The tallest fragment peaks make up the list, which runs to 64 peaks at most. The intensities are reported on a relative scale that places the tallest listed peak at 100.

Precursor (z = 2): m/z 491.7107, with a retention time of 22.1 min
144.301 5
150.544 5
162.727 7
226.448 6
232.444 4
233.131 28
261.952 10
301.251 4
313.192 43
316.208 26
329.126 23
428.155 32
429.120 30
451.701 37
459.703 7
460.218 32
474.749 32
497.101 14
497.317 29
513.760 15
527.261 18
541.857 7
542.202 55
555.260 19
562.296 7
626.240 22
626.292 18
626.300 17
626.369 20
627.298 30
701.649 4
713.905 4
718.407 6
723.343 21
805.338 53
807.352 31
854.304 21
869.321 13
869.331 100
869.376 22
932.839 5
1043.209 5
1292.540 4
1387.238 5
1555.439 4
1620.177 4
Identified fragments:
- 555.26: y4
- 626.30: y5 +A
- 869.33: y6 +Y(ph)
- 428.16: b3 +IY(ph)A
- 542.20: b4 +N
- 562.30: y5-CH4SO
- 329.13: a2
- 429.12: int. Y(ph)AN
Possible sequences:
1. IY(ph)ANM(ox)FK | 95%
PTMs: phosphorylation on Y2 and oxidation on M5
Formula: C42H64N9O14PS
Calculated mass: 981.4031 Da
Intensity explained: 31%
Cleavages seen: 4 of 6
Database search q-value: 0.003
From protein: Peptidyl-prolyl cis-trans isomerase FKBP5 (FKBP5, Q13451)
Position in protein: 408-414
Species: Homo sapiens

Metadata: This one is from Homo sapiens. Conditions of this sample: strain: HEK293T; material: cell lysate; extract: TiO2 phosphopeptide enrichment. enzyme=trypsin.